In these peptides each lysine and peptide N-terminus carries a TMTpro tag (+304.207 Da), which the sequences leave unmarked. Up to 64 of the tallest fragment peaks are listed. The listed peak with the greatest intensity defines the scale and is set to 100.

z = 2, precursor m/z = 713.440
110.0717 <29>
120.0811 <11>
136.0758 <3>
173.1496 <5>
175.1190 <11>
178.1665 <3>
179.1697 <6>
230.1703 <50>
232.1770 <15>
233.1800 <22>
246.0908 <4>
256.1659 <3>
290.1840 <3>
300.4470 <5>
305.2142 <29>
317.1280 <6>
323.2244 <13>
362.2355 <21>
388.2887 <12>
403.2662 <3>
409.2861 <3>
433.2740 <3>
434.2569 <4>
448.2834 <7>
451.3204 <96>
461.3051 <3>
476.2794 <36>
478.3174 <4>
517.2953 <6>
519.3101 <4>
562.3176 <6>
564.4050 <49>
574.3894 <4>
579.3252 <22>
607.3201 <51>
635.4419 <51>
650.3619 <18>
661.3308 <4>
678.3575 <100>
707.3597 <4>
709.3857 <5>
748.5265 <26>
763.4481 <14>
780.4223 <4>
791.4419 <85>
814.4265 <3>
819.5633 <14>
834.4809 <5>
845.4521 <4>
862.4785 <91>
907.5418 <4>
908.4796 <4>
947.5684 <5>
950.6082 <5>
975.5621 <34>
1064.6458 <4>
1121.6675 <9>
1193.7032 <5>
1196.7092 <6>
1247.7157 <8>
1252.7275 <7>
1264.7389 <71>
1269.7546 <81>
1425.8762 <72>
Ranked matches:
1) GNMALAIK (confidence 0.99)
Modifications: only the fixed ones
Chemical formula: C51[13C]14H114N12[15N]4O16S
Theoretical neutral mass: 1424.8671 Da
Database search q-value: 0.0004
Source protein: Hydroxysteroid dehydrogenase-like protein 2 (HSDL2, Q6YN16)
Position in protein: 399-406
Ion assignments: [(451.3204, "y1"), (564.4050, "y2"), (635.4419, "y3"), (748.5265, "y4"), (819.5633, "y5"), (950.6082, "y6"), (1064.6458, "y7"), (362.2355, "b1"), (476.2794, "b2"), (607.3201, "b3"), (678.3575, "b4"), (791.4419, "b5"), (862.4785, "b6"), (975.5621, "b7"), (661.3308, "b4-NH3"), (845.4521, "b6-NH3"), (448.2834, "a2"), (579.3252, "a3"), (650.3619, "a4"), (763.4481, "a5"), (834.4809, "a6"), (947.5684, "a7"), (1425.8762, "parent"), (246.0908, "internal NM"), (256.1659, "internal ALA"), (317.1280, "internal NMA"), (305.2142, "cleaved tag")]

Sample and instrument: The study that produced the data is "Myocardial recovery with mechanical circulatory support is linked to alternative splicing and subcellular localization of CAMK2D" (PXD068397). Species of origin: Homo sapiens. Proteolysis was carried out with trypsin. Source instrument: Q Exactive HF-X. Note that fragments of known charge are reported as if singly charged.